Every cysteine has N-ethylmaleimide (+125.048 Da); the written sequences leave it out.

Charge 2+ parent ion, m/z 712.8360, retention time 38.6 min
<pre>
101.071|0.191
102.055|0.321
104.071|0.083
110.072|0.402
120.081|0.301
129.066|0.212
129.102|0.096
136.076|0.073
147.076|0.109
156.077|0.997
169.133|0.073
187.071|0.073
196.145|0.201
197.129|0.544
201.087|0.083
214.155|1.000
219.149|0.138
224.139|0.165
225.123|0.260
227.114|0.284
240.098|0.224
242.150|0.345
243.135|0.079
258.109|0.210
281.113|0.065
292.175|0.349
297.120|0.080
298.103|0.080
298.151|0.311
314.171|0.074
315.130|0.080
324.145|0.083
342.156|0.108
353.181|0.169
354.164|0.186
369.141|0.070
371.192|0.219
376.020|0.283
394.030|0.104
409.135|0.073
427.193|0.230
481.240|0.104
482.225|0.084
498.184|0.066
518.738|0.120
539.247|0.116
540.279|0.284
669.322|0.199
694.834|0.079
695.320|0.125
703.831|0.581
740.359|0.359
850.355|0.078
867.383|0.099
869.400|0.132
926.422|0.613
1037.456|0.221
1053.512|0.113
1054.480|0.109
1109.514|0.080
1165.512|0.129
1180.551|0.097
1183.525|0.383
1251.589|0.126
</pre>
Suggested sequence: QIEQGEAELEAAH - 99%
Modifications: none
Formula: C59H93N17O24
Monoisotopic mass: 1423.6579 Da
Matched intensity: 74%
Bond coverage: 11 of 12
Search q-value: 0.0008
Protein: Vitellogenin-6 (vit-6, P18948)
Position in protein: 360-372
Species: Caenorhabditis elegans
Neutral mass: 1423.657 Da
Stretches of unproven order: Q1-I2
Matched peaks:
<pre>
101.071|0.191 [a1]
102.055|0.321 [immonium E]
104.071|0.083 [n/a]
110.072|0.402 [immonium H]
120.081|0.301 [n/a]
129.066|0.212 [n/a]
129.102|0.096 [n/a]
136.076|0.073 [n/a]
147.076|0.109 [n/a]
156.077|0.997 [y1]
169.133|0.073 [n/a]
187.071|0.073 [int GE]
196.145|0.201 [n/a]
197.129|0.544 [n/a]
201.087|0.083 [int EA]
214.155|1.000 [a2]
219.149|0.138 [n/a]
224.139|0.165 [b2-H2O]
225.123|0.260 [b2-NH3]
227.114|0.284 [y2]
240.098|0.224 [int EQ-H2O]
242.150|0.345 [b2]
243.135|0.079 [int IE]
258.109|0.210 [int EQ]
281.113|0.065 [n/a]
292.175|0.349 [n/a]
297.120|0.080 [int EQG-H2O]
298.103|0.080 [n/a]
298.151|0.311 [y3]
314.171|0.074 [int AEL]
315.130|0.080 [int EQG]
324.145|0.083 [n/a]
342.156|0.108 [n/a]
353.181|0.169 [b3-H2O]
354.164|0.186 [b3-NH3]
369.141|0.070 [n/a]
371.192|0.219 [b3]
376.020|0.283 [n/a]
394.030|0.104 [n/a]
409.135|0.073 [n/a]
427.193|0.230 [y4]
481.240|0.104 [b4-H2O]
482.225|0.084 [b4-NH3]
498.184|0.066 [n/a]
518.738|0.120 [y10-H2O++]
539.247|0.116 [b5-NH3]
540.279|0.284 [y5]
669.322|0.199 [y6]
694.834|0.079 [n/a]
695.320|0.125 [n/a]
703.831|0.581 [parent-H2O++]
740.359|0.359 [y7]
850.355|0.078 [n/a]
867.383|0.099 [b8-H2O]
869.400|0.132 [y8]
926.422|0.613 [y9]
1037.456|0.221 [y10-NH3]
1053.512|0.113 [n/a]
1054.480|0.109 [y10]
1109.514|0.080 [b10-H2O]
1165.512|0.129 [y11-H2O]
1180.551|0.097 [b11-H2O]
1183.525|0.383 [y11]
1251.589|0.126 [b12-H2O]
</pre>

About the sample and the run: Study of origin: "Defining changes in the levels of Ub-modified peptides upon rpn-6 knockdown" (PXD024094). The sample analysed here came from Caenorhabditis elegans. The sample: material: whole worms; genotype: wild type; time: day 5 of adulthood; extract: diGly (K-ε-GG) peptide enrichment; treatment: rpn-6 RNAi. Protease used: trypsin. Run on Q Exactive HF, fragmented with HCD.